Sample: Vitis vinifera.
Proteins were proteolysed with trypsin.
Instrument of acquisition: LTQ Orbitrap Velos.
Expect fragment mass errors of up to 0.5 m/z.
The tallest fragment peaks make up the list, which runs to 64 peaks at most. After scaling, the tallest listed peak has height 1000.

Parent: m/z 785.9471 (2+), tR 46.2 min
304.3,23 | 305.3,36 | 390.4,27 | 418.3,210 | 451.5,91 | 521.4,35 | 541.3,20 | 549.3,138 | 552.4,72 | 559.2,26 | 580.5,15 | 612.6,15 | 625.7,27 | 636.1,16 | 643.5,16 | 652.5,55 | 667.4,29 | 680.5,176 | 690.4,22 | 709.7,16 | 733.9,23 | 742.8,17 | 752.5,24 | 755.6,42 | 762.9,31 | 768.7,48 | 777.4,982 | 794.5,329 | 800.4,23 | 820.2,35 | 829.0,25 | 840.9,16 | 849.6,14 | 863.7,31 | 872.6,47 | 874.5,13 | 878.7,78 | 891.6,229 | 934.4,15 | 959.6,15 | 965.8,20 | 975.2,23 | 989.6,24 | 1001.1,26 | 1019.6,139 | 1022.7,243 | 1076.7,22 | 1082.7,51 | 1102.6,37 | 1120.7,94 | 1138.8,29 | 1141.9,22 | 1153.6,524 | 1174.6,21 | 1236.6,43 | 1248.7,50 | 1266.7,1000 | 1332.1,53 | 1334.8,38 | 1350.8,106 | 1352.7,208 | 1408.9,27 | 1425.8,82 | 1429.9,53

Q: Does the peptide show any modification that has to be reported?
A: Yes, report an iTRAQ 8-plex tag on the N-terminus and an iTRAQ 8-plex tag on K8.

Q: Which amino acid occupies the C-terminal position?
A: Residue: lysine (K).

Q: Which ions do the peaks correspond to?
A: 777.4 prec-H2O^2; 1153.6 y7; 794.5 b4; 1022.7 y6; 891.6 y5; 418.3 b1; 680.5 y3 or b3; 1019.6 b6; 549.3 b2; 1120.7 b7; 451.5 y1; 552.4 y2; 652.5 a3; 1102.6 b7-H2O; 521.4 a2; 390.4 a1

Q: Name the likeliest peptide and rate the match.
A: [iTRAQ8plex]-LMMNPQTK[iTRAQ8plex]
Probability correct: 0.99

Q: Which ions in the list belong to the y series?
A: y1, y2, y5, y6 and y7.

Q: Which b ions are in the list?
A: b1, b2, b4, b6 and b7.

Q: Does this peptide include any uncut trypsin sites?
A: Zero.

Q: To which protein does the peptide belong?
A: Heterogeneous nuclear ribonucleoprotein Q (LIF2_5, A0A438IF15), residues 263 to 270 (shared; other genes: 3).